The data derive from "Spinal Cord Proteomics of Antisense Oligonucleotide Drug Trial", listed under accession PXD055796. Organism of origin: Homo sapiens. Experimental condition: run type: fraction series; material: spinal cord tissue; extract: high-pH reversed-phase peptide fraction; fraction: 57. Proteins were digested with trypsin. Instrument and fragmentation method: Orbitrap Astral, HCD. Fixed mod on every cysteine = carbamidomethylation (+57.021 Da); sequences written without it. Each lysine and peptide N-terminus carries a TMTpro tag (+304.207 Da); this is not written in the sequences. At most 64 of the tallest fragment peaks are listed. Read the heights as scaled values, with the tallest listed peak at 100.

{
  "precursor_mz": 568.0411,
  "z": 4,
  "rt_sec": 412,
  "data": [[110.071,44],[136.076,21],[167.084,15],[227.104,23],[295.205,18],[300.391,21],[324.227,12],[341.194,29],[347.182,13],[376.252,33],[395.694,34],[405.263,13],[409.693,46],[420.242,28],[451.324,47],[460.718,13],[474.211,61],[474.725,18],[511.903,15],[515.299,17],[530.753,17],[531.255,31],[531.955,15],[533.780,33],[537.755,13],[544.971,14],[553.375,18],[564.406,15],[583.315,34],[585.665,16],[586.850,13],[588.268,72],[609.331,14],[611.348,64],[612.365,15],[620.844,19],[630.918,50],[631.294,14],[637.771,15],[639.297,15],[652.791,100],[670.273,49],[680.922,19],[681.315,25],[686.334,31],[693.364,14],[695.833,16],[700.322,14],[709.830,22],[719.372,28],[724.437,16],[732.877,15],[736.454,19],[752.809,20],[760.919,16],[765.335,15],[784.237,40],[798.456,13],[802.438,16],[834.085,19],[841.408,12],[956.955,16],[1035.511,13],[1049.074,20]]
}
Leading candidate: DTCHELDELQLCK
How sure: very strong, 99%
Modifications: only the fixed ones | Elemental formula: C83[13C]14H159N21[15N]4O32S2 | Calculated mass: 2268.1375 Da | Intensity explained: 34% | Cleavages seen: 10 of 12 | Precursor neutral mass: 2268.135 Da | Stretches of unproven order: T2-C3, L9-Q10
Fragment annotation: 451.324 = y1 | 611.348 = y2 | 724.437 = y3 | 420.242 = b1 | 681.315 = b3 | 409.693 = b4 2+ | 474.211 = b5 2+ | 530.753 = b6 2+ | 588.268 = b7 2+ | 652.791 = b8 2+ | 700.322 = b9-H2O 2+ | 110.071 = imm(H)